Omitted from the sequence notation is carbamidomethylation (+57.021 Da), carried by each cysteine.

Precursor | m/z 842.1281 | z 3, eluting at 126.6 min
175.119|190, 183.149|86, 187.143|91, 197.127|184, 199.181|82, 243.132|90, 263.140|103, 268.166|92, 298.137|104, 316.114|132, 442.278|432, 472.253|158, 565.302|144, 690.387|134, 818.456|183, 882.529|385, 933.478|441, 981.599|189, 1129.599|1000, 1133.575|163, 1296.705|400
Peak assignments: 1129.599 = y10; 933.478 = y8; 442.278 = y4; 1296.705 = b12; 882.529 = b8; 175.119 = y1; 981.599 = b9; 197.127 = internal VP; 818.456 = y7; 1133.575 = y21-NH3++; 565.302 = y10++; 690.387 = y6; 316.114 = internal AED; 268.166 = internal PLG; 243.132 = internal EL
Best hit: KLLDELGIVAEDVPVDQFTPLGR (90%)
Mass error: +1.6 ppm
Share of listed intensity explained: 87%
Cleavages seen: 9 of 22
Order not fixed by the main ion series: K1-I8, A10-D12, P14-V15, F18-T19, P20-G22

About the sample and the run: Derived from Glycine max. The sample: material: leaf; setting: growth chamber, vermiculite; time: 28 days after planting. The peptides result from digestion with trypsin. For these measurements the instrument was Q Exactive HF.